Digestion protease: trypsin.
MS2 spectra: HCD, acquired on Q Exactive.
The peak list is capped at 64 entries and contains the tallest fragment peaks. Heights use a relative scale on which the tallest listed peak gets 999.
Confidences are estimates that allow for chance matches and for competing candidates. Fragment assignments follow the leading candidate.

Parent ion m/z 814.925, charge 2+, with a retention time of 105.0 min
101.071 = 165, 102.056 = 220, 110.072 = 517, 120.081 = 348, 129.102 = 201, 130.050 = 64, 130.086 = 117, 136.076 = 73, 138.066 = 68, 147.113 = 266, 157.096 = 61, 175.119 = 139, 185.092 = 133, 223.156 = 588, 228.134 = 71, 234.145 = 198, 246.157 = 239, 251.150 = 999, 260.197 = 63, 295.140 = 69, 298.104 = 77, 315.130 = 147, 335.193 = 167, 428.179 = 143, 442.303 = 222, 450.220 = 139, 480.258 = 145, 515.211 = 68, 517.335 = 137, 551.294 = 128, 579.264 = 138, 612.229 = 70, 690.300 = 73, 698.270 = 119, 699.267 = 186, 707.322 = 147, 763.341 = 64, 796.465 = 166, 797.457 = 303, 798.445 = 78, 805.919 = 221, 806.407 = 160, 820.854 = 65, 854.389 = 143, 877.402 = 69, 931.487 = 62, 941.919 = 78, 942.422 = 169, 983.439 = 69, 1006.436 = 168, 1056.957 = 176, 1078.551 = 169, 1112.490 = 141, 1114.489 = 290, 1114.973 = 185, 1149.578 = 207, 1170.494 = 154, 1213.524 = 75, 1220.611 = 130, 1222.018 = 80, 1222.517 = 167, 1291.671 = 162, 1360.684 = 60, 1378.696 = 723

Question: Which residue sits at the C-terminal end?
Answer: Lysine (K).

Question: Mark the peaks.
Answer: y1+ +K (147.113), y2+ +L (260.197), y5+ +LGS (517.335), y9+ (931.487), y10+ +F (1078.551), y13+ +AAA (1291.671), y14+ +S (1378.696), b2+ +HL (251.150), b5+ +SAA (480.258), b6+ +A (551.294), y1-H2O+ (129.102), y1-NH3+ (130.086), y14-H2O+ (1360.684), a2+ (223.156), parent-H2O++ (805.919), parent-NH3++ (806.407), Q immonium (101.071), H immonium (110.072), F immonium (120.081)

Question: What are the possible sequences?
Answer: HLSAAAFNGQDLGSLK
Probability correct: 99%
Next best: none